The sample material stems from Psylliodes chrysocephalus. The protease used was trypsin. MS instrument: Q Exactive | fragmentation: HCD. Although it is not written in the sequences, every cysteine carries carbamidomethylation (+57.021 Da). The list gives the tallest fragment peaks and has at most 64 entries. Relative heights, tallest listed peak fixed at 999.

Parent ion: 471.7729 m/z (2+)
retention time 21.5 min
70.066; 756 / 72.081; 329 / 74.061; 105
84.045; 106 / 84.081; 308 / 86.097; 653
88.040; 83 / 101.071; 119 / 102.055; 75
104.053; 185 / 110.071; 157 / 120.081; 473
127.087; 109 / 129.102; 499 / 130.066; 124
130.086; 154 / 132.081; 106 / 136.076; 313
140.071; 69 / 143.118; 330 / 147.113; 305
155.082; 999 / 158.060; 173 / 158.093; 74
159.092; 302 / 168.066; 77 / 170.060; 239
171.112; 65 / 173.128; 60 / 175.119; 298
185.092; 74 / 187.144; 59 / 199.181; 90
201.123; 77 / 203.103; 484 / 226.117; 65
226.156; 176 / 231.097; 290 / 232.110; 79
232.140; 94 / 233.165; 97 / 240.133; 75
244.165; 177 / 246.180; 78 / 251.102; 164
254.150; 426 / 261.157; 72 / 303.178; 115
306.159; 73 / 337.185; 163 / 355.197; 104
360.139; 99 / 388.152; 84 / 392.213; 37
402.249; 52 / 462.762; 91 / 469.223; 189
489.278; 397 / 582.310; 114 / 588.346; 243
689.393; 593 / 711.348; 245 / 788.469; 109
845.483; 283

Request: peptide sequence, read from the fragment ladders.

Precursor: m/z 471.7729; charge: 2+; neutral mass: 941.531 Da.

The y series is read from the C-terminus and starts from water plus a proton (19.018):
y1 175.119: +156.101 = R
y ion 303.178: +128.059 = tentatively Q, or A + G, order unknown
y ion 402.249: +99.071 = V
y ion 489.278: +87.029 = S
y ion 588.346: +99.068 = V
y ion 689.393: +101.047 = T
y ion 788.469: +99.076 = V
y ion 845.483: +57.014 = G
From the final y ion to the full peptide (MH+): 97.06 = P

Series: b; read from: N-terminus; start: a proton (1.007):
b2 155.082: +154.075 = tentatively G + P, order unknown
b3 254.150: +99.068 = V
b4 355.197: +101.047 = T

Result: PGVTVSV<128.059>R, incomplete where a mass is shown.

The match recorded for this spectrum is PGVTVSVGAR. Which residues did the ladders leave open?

- GA: calculated 128.059, observed 128.059
Whole peptide: calculated 941.529 Da, measured 941.531.

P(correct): 99%
Peak annotations: imm P (70.07), imm V (72.08), imm T (74.06), a2+ (127.09), b2+ (155.08), y1-NH3+ (158.09), int. VT-CO (173.13), y1+ (175.12), int. VT (201.12), a3+ (226.16), b3+ (254.15), y3+ (303.18), b4-H2O+ (337.19), b4+ (355.20), y4+ (402.25), parent-H2O++ (462.76), y5+ (489.28), y6+ (588.35), y7+ (689.39), y8+ (788.47), y9+ (845.48)